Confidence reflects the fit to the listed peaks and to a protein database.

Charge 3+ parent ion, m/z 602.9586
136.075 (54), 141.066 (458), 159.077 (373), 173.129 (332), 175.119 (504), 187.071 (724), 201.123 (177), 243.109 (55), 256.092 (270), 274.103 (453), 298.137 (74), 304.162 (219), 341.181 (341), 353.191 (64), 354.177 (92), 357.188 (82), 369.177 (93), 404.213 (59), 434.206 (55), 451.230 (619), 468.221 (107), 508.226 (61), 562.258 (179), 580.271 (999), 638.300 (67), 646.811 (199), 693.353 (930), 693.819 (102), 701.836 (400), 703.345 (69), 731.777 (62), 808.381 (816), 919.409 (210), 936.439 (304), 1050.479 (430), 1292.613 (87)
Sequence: ADSLQK[+114.0429]NQDLEFER [0.99]
Formula: C75H119N23O29
Precursor mass error: -0.2 ppm
Bond coverage: 11 of 13
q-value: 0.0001
Species: Mus musculus
Neutral mass: 1805.854 Da
Ion assignments: 159.077 [a2], 173.129 [int SL-28], 175.119 [y1], 187.071 [b2], 201.123 [int SL], 243.109 [int NQ], 256.092 [b3-18], 274.103 [b3], 304.162 [y2], 357.188 [int K[+114.0429]N], 369.177 [b4-18], 434.206 [y3-17], 451.230 [y3], 562.258 [y4-18], 580.271 [y4], 638.300 [y9-17^2], 646.811 [y9^2], 693.353 [y5], 701.836 [y10-18^2], 808.381 [y6], 919.409 [y7-17], 936.439 [y7], 1050.479 [y8], 1292.613 [y9]

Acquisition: Origin (species): Mus musculus. Sample details: material: macrophages; treatment: interleukin-4; extract: K-ε-GG ubiquitin remnant peptide enrichment. Enzyme: trypsin. Spectra from Q Exactive, fragmentation method HCD.